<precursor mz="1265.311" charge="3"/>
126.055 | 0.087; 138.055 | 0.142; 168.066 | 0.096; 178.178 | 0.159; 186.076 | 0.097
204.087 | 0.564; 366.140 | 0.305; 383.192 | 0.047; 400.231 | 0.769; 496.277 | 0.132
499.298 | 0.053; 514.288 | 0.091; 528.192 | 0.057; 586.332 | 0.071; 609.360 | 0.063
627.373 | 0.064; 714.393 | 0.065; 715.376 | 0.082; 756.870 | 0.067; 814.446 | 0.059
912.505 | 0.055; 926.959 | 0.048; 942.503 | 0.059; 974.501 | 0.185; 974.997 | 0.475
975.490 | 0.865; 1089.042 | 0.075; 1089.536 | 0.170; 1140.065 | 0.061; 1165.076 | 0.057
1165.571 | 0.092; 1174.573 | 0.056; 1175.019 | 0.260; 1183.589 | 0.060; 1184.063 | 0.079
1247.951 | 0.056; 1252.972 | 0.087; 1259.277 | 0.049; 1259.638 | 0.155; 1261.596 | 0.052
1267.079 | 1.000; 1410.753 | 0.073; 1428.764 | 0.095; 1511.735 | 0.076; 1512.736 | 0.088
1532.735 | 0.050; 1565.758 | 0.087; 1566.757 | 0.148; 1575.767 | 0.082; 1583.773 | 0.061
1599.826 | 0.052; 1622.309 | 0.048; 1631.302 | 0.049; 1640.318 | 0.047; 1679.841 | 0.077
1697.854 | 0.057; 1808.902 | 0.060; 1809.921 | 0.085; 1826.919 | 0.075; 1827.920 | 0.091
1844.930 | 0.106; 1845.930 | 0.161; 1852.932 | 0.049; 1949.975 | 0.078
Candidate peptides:
- EALSIIGDINTTTVSTPMPPPVDDSWLQVQ[Deamidated]SVPAGR via the M+1 peak (65%)
- EALSIIGDINTTTVSTPMPPPVDDSWLQ[Deamidated]VQ[Deamidated]SVPAGR (5%)
- other (30%)
Measured neutral mass: 3792.911 Da (M+1 peak)
Peak identities for the leading candidate: b4-H2O = 383.192 | y4 = 400.231 | b5-H2O = 496.277 | y5 = 499.298 | b5 = 514.288 | y6 = 586.332 | b6-H2O = 609.360 | b6 = 627.373 | y7 = 715.376 | y8 = 814.446 | b9 = 912.505 | y9 = 942.503 | y18 2+ = 974.997 | y18 2+ isotope = 975.490 | y20 2+ = 1089.042 | y20 2+ isotope = 1089.536 | y22-NH3 2+ = 1174.573 | b14-H2O = 1410.753 | b14 = 1428.764 | y30 2+ = 1583.773 | b16-NH3 = 1599.826 | y31-H2O 2+ = 1631.302 | y31 2+ = 1640.318 | b18-H2O = 1826.919 | b18-NH3 = 1827.920 | b18 = 1844.930 | b18 isotope = 1845.930

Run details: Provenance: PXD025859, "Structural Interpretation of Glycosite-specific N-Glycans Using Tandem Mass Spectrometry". Proteins reduced (DTT), alkylated (iodoacetamide), trypsin digested twice, desalted on C18/HLB; intact glycopeptides enriched by Oasis MAX and/or ZIC-HILIC in different orders; some treated with exoglycosidases; LC-MS/MS on Orbitrap Fusion Lumos with stepped collision energy. The sample was digested using trypsin. The spectra come from Orbitrap Fusion Lumos, and fragmentation was by HCD.